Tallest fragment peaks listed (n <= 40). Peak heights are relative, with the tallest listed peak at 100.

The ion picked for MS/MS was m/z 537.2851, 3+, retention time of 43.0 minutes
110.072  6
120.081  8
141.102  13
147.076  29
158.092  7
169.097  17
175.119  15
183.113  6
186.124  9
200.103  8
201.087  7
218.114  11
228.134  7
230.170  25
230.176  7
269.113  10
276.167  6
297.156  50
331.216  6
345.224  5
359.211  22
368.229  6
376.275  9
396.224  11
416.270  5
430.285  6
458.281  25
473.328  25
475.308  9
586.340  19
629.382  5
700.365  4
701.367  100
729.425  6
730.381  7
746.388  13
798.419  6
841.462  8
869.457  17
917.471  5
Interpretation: [TMT6plex]-EVQDPAPAQVQAQ 99%
Chemical formula: C66[13C]4H113N18[15N]O24
Calculated monoisotopic mass: 1608.8310 Da
Explained intensity: 69%
Bonds covered: 8 of 12
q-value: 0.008
From protein: Isoform 4 of Large ribosomal subunit protein mL43 (MRPL43, Q8N983-4)
Residues: 147-159
Residues the ladder does not order: P7-Q11
Peaks accounted for:
110.072  6 n/a
120.081  8 n/a
141.102  13 int. PA-CO
147.076  29 y1
158.092  7 n/a
169.097  17 int. PA
175.119  15 n/a
183.113  6 n/a
186.124  9 n/a
200.103  8 y2-H2O
201.087  7 y2-NH3
218.114  11 y2
228.134  7 int. VQ
230.170  25 whole tag
230.176  7 n/a
269.113  10 n/a
276.167  6 n/a
297.156  50 int. PAQ
331.216  6 a1
345.224  5 n/a
359.211  22 b1
368.229  6 n/a
376.275  9 n/a
396.224  11 int. PAQV
416.270  5 n/a
430.285  6 a2
458.281  25 b2
473.328  25 n/a
475.308  9 n/a
586.340  19 b3
629.382  5 n/a
700.365  4 n/a
701.367  100 b4
729.425  6 n/a
730.381  7 n/a
746.388  13 n/a
798.419  6 b5
841.462  8 a6
869.457  17 b6
917.471  5 n/a

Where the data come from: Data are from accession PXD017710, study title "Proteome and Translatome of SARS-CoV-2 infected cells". Derived from Homo sapiens. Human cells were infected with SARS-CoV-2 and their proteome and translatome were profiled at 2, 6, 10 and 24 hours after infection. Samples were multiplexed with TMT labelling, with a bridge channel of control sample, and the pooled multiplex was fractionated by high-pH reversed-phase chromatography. Sample details: run type: fraction series; material: cells; fraction: 1. Enzyme used for proteolysis: trypsin. Tandem mass spectra were obtained on Q Exactive HF by means of HCD fragmentation.